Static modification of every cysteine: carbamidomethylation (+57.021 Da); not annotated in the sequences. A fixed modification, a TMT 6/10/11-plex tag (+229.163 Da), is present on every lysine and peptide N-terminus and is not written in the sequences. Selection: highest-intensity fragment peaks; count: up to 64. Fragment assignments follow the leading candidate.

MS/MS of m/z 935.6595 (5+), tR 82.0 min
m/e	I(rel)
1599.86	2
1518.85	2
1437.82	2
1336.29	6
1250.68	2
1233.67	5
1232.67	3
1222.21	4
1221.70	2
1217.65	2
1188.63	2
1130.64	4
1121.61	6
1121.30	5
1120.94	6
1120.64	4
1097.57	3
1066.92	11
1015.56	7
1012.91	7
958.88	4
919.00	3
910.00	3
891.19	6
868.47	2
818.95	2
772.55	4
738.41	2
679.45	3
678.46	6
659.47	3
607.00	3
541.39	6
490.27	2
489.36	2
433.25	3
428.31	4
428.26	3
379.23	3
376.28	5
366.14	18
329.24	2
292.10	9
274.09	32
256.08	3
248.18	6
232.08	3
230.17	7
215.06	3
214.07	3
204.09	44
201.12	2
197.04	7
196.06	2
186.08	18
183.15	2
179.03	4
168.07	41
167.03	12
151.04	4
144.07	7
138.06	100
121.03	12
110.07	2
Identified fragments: nothing assigned
First choice: no reliable match

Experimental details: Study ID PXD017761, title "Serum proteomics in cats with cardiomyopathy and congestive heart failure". Derived from Felis catus. The sample: material: serum. Peptides were generated by digestion with trypsin. Which instrument? Q Exactive.